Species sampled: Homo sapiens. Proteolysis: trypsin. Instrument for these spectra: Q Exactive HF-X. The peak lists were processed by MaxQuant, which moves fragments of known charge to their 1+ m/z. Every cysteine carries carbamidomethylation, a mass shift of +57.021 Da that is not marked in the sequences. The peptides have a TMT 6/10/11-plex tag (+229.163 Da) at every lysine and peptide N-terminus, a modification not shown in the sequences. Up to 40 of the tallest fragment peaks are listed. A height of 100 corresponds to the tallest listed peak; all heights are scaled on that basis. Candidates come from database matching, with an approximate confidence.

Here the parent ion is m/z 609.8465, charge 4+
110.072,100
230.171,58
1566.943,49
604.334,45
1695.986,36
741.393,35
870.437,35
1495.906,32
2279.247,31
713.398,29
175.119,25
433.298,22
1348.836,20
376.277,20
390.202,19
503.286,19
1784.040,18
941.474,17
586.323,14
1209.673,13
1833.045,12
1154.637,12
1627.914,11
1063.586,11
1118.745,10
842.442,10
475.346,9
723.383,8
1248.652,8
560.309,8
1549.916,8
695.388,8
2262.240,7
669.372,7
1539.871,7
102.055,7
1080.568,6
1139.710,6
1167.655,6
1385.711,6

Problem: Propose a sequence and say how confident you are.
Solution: CLTHEAFTETQKKR (prob. 99%)

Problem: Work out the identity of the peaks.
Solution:
| m/z | ion |
|---|---|
| 102.055 | immonium E |
| 110.072 | immonium H |
| 175.119 | y1 |
| 230.171 | cleaved tag |
| 390.202 | b1 |
| 503.286 | b2 |
| 586.323 | b3-H2O |
| 604.334 | b3 |
| 713.398 | a4 |
| 723.383 | b4-H2O |
| 741.393 | b4 |
| 842.442 | a5 |
| 870.437 | b5 |
| 941.474 | b6 |
| 1118.745 | y5 |
| 1348.836 | y7 |
| 1495.906 | y8 |
| 1549.916 | y9-NH3 |
| 1566.943 | y9 |
| 1695.986 | y10 |
| 1833.045 | y11 |
| 2262.240 | b13 |

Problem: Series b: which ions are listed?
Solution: b1, b2, b3, b4, b5, b6 and b13.

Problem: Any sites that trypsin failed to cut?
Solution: The sequence shows 2: after K12 and K13.